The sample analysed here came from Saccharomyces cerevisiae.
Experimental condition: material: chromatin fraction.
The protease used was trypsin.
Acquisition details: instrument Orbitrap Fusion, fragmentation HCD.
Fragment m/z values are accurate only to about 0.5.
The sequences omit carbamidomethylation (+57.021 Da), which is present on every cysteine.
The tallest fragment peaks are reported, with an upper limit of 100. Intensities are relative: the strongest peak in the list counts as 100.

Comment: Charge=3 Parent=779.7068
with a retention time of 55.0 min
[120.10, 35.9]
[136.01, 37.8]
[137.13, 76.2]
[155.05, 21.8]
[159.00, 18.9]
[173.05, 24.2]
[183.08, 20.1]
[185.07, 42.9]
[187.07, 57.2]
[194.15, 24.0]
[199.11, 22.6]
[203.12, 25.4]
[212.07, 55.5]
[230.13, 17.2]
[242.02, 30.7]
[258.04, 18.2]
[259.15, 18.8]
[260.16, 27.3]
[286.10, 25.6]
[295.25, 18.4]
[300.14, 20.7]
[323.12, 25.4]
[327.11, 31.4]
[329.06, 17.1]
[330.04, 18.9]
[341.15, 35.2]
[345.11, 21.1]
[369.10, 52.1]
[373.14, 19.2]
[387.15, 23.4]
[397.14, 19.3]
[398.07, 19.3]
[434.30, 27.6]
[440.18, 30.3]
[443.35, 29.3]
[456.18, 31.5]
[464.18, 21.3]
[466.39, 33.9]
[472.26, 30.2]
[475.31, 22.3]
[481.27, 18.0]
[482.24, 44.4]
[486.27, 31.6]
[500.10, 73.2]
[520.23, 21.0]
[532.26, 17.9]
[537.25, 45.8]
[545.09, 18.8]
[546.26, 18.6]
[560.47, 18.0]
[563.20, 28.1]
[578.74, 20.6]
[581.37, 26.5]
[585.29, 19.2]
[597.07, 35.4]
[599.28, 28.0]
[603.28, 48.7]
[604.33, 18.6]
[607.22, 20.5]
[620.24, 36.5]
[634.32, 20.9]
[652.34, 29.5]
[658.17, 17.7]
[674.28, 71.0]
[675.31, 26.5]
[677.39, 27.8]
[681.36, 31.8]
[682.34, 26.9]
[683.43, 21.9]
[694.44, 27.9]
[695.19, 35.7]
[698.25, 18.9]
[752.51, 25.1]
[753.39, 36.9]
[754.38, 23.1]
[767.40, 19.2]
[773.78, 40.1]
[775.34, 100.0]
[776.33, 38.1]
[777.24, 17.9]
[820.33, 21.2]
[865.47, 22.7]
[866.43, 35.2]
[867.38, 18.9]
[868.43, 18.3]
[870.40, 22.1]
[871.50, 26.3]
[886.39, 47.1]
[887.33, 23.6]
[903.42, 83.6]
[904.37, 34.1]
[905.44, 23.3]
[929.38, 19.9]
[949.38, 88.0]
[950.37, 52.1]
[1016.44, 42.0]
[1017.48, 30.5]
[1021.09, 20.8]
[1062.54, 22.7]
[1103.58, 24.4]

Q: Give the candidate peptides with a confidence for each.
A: DDVK(+8)APEGELGDSLQTAFDEGK(+8) (99%)

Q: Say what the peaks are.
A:
imm(F) 120.10
y1-H2O 137.13
y1 155.05
y2-H2O 194.15
a2 203.12
y2 212.07
y3-H2O 323.12
b3 330.04
y3 341.15
y4 456.18
b9 2+ 475.31
b5-NH3 520.23
b5 537.25
b11 2+ 560.47
y5-H2O 585.29
y5 603.28
y5 13C 604.33
b6 634.32
y6 674.28
y6 13C 675.31
y13 2+ 695.19
p-H2O 3+ 773.78
y7 775.34
y7 13C 776.33
b8 820.33
y8 903.42
y8 13C 904.37
b9 949.38
b9 13C 950.37
y9 1016.44
y9 13C 1017.48
b10 1062.54
y10 1103.58

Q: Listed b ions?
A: b3, b5, b6, b8, b9, b10 and b11.

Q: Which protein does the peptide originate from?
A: Eukaryotic translation initiation factor 5A-1 (HYP2, P23301), residues 111 to 132.